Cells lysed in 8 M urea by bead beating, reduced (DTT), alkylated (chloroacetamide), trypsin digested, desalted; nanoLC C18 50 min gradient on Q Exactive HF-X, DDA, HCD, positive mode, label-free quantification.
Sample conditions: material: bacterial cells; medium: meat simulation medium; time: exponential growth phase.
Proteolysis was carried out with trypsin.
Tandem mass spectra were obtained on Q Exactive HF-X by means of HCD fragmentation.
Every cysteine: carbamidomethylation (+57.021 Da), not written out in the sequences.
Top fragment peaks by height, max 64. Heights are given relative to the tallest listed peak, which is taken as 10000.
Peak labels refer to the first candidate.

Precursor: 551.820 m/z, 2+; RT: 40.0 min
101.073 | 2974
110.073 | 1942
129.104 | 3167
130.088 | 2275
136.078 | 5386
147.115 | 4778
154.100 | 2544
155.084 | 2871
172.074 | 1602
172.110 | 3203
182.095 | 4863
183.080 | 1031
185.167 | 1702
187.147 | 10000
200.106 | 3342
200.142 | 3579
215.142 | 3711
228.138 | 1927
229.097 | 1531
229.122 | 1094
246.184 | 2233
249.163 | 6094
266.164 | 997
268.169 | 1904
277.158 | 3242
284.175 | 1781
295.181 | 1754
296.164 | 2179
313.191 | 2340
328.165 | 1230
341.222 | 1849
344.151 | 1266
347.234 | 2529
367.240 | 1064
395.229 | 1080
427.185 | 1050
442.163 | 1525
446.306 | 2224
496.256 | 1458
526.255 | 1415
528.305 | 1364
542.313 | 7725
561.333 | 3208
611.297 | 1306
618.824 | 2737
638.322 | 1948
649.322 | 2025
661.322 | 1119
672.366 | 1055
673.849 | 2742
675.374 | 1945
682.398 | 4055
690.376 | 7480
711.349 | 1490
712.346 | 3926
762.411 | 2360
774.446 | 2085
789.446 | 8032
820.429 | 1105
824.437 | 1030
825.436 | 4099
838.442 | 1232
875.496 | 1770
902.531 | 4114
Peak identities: {"101.073": "a1", "129.104": "y1-H2O", "130.088": "y1-NH3", "147.115": "y1", "172.110": "a2", "182.095": "b2-H2O", "183.080": "b2-NH3", "200.106": "b2", "229.122": "internal VE", "246.184": "y2", "295.181": "b3-H2O", "296.164": "b3-NH3", "313.191": "b3", "344.151": "internal VED", "347.234": "y3", "395.229": "y7++", "446.306": "y4", "542.313": "parent-H2O++", "561.333": "y5", "638.322": "b6-H2O", "672.366": "y6-H2O", "690.376": "y6", "789.446": "y7", "838.442": "b8-H2O", "902.531": "y8"}
Peptide: QAIVEDVTVK isolated at M+1
Certainty: probable, 90%
Alternative assignments: none
Chemical formula: C48H84N12O17 | Monoisotopic mass: 1100.6077 Da | Explained intensity: 45% | Bonds covered: 8 of 9 | Precursor neutral mass: 1101.625 Da (M+1 peak)